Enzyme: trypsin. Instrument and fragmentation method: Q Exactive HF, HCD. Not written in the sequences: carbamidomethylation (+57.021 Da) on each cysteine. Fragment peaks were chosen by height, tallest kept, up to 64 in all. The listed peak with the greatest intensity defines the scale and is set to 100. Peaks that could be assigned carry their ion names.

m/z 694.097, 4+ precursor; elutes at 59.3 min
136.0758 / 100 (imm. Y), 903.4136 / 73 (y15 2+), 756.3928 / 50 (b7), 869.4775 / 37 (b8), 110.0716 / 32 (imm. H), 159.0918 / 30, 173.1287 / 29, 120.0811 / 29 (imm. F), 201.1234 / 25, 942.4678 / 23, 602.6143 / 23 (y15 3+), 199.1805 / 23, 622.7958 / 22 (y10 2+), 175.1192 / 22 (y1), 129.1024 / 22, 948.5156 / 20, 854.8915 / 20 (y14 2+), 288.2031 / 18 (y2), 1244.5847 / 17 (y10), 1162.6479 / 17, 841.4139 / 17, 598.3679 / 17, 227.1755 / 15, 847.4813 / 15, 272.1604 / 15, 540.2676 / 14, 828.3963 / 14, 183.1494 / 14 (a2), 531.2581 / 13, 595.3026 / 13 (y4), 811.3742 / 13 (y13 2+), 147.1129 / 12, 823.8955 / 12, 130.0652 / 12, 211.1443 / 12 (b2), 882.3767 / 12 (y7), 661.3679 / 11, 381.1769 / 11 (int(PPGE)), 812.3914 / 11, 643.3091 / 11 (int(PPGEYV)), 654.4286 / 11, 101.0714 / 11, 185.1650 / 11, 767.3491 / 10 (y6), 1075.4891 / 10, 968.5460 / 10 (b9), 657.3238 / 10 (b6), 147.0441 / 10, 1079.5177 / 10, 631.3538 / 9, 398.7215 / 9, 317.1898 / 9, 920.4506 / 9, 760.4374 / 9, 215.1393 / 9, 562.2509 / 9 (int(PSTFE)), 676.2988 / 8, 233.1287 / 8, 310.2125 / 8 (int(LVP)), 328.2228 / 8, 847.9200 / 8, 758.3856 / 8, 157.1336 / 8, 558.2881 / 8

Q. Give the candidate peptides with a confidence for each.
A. LPPGEYVLVPSTFEPHKDGDFCIR
Match confidence: near certain, 99%